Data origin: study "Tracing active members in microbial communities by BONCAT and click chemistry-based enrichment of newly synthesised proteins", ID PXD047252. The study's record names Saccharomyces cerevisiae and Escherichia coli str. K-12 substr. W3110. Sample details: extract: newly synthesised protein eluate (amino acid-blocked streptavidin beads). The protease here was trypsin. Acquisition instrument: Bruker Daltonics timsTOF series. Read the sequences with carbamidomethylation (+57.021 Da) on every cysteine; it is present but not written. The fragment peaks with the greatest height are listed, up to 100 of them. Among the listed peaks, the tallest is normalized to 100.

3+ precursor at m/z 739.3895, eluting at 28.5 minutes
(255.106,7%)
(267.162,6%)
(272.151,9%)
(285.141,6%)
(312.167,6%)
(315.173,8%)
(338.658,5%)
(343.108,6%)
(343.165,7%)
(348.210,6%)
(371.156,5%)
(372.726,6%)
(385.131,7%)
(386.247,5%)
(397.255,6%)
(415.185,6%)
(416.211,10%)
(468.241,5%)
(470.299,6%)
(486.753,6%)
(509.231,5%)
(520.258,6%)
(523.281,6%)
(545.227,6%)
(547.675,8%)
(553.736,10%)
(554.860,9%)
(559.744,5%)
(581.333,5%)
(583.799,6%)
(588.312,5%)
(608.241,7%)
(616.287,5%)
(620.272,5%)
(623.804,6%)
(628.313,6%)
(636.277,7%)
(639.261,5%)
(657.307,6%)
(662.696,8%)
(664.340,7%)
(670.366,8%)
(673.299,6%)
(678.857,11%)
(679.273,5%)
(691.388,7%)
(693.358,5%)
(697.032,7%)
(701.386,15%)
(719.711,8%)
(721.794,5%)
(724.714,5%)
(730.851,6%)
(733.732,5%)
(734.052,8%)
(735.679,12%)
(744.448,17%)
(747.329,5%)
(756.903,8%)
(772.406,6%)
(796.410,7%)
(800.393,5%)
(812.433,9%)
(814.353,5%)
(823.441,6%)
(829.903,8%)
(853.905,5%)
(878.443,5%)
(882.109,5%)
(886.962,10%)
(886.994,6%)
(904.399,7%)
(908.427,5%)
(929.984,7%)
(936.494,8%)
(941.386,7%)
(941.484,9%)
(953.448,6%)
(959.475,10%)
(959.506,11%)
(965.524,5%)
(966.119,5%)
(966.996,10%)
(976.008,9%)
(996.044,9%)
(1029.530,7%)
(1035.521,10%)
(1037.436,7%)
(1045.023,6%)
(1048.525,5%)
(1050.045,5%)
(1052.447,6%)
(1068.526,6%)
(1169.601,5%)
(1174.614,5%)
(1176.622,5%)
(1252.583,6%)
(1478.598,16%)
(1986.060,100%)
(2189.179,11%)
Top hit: TEGGVEIEKVAEETPHLIHK (0.85)
Mods: none
Elemental formula: C97H158N26O33
Theoretical neutral mass: 2215.1485 Da
Precursor mass error: -0.8 ppm
Share of listed intensity explained: 25%
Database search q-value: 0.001
Protein's organism: Escherichia coli
Precursor neutral mass: 2215.147 Da
Order taken from the database: T1-E2, E6-E8, K9-V10, A11-T14, P15-H16
Assignments:
mz,ion
397.26,y(3)
744.45,y(6)
372.73,y(6)++
1174.61,y(10)
701.39,y(12)++
886.96,y(15)++
936.49,y(16)++
1986.06,y(18)
853.91,b(16)++
967.00,b(18)++
1035.52,b(19)++
756.90,y(13)-H2O++